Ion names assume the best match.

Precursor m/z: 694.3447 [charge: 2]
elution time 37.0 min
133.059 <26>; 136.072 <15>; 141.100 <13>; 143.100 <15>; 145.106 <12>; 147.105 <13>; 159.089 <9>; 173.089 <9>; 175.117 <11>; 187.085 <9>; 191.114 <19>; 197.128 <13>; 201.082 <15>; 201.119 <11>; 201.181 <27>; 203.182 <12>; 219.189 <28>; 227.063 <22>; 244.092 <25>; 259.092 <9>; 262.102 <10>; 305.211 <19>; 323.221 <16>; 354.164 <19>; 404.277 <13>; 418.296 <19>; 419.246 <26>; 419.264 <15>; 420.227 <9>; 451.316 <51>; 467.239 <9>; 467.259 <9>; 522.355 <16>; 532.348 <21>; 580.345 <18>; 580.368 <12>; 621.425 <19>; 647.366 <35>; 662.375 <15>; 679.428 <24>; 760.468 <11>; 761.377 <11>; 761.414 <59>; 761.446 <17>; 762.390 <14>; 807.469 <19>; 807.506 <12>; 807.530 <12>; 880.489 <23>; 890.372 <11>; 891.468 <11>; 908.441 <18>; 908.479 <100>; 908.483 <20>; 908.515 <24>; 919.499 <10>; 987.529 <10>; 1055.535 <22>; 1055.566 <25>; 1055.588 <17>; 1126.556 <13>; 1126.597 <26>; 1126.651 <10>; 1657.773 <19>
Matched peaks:
| m/z | ion |
|---|---|
| 133.059 | y1 |
| 244.092 | y2-H2O |
| 262.102 | y2 |
| 305.211 | whole tag |
| 532.348 | b2 |
| 647.366 | b3 |
| 761.414 | b4 |
| 880.489 | a5 |
| 891.468 | b5-NH3 |
| 908.479 | b5 |
| 1055.535 | b6 |
| 1126.597 | b7 |
Peptide: (itraq8)-NIDNFFAEN, probability 0.99
PTMs: an iTRAQ 8-plex tag on the N-terminus
Calculated mass: 1386.6722 Da
Matched intensity: 31%
Bond coverage: 7 of 8
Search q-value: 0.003

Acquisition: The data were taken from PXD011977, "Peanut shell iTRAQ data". The sample analysed here came from Arachis hypogaea. iTRAQ-labelled peptides pooled, fractionated by high-pH (pH 9.8) reversed-phase HPLC on a Prominence system, fractions analysed on a TripleTOF 5600. The sample: run type: fraction series; material: shell; extract: high-pH reversed-phase peptide fraction; itraq channels: mixed treatment conditions. Enzyme used for proteolysis: trypsin. Data were collected on TripleTOF 5600.